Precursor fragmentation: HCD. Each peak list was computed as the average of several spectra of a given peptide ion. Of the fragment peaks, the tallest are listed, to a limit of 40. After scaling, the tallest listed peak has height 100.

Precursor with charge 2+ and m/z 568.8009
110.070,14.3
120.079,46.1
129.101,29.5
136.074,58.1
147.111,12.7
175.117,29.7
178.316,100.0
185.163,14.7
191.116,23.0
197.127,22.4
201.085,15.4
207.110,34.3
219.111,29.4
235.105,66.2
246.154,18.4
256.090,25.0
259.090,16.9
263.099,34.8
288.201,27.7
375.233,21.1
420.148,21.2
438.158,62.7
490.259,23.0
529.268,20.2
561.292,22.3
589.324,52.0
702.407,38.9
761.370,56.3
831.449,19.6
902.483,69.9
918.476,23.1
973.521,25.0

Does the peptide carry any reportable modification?
No reportable modification.

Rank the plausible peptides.
FSAEIVDISR (0.99)

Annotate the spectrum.
175.117 → y1
375.233 → y3
490.259 → y4
589.324 → y5
702.407 → y6
831.449 → y7
902.483 → y8
235.105 → b2
207.110 → a2
120.079 → immonium F

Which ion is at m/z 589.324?
m/z 589.324 represents y5, namely the last 5 residues (VDISR), charge 1+.